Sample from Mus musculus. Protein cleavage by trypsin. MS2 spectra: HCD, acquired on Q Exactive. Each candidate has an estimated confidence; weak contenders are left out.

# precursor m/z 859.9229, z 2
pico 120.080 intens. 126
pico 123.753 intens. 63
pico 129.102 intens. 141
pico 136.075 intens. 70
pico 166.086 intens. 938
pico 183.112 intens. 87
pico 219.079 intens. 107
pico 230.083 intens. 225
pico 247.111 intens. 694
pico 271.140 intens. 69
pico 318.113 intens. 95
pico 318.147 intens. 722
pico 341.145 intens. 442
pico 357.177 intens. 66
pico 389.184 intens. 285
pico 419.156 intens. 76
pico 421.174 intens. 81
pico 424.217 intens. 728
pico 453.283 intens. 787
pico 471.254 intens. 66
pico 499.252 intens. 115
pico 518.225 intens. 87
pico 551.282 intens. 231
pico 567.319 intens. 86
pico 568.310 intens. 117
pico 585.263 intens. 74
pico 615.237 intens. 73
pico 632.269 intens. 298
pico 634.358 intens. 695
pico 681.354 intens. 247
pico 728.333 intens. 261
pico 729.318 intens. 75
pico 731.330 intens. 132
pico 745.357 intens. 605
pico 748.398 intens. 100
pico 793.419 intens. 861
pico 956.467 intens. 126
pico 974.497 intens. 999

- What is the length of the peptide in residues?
  Its length is 14 residues.

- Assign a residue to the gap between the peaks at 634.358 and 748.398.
  The two peaks differ by 114.040; this matches asparagine (N), residue mass 114.043.

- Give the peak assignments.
  imm. Y at 136.075, b2-CH4SO at 183.112, internal M[Oxidation]A at 219.079, b2 at 247.111, b3 at 318.147, internal PEN at 341.145, internal ENI at 357.177, b4 at 389.184, internal M[Oxidation]AAE at 419.156, y2 at 424.217, internal PLK[GG] at 453.283, b5 at 518.225, internal PENPL at 551.282, b6-NH3 at 615.237, b6 at 632.269, y4 at 634.358, b7-CH4SO at 681.354, b7-NH3 at 728.333, b7 at 745.357, y5 at 748.398, internal PENPLK[GG] at 793.419, y7 at 974.497

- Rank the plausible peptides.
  {"VM[Oxidation]AAENIPENPLK[GG]Y": "high, 99%"}

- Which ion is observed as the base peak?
  The ion y7 accounts for m/z 974.497: the last 7 residues (PENPLKY), charge 1+.

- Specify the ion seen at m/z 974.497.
  The m/z 974.497 peak is y7, meaning the last 7 residues (PENPLKY), charge 1+.

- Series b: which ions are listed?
  b2, b3, b4, b5, b6 and b7.